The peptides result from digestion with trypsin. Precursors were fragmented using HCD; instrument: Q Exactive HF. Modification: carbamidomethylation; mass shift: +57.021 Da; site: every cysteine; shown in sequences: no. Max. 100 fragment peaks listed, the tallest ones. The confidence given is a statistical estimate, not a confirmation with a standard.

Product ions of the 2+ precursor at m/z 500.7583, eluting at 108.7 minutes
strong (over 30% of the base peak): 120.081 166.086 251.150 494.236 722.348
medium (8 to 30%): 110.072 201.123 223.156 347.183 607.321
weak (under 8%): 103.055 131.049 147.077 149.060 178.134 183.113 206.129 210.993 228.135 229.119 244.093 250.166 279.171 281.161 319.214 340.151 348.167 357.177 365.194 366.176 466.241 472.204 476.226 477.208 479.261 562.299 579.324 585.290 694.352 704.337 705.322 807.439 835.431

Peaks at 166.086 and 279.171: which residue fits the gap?
A difference of 113.085 is observed; it matches leucine or isoleucine (L/I), residue mass 113.084.

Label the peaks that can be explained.
166.086 (y(1) +F) | 279.171 (y(2) +L) | 251.150 (b(2) +HL) | 365.194 (b(3) +N) | 494.236 (b(4) +E) | 607.321 (b(5) +I) | 722.348 (b(6) +D) | 835.431 (b(7) +L) | 347.183 (b(3)-H2O) | 348.167 (b(3)-NH3) | 476.226 (b(4)-H2O) | 477.208 (b(4)-NH3) | 704.337 (b(6)-H2O) | 705.322 (b(6)-NH3) | 223.156 (a(2)) | 466.241 (a(4)) | 579.324 (a(5)) | 694.352 (a(6)) | 807.439 (a(7)) | 201.123 (int. ID-CO) | 228.135 (int. LN) | 229.119 (int. ID) | 244.093 (int. NE) | 357.177 (int. LNE) | 472.204 (int. NEID) | 110.072 (imm H) | 120.081 (imm F)

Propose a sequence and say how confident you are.
1. HLNEIDLF, probability 99%

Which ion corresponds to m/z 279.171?
The ion at m/z 279.171 is y(2), corresponding to the last 2 residues (LF), charge 1+.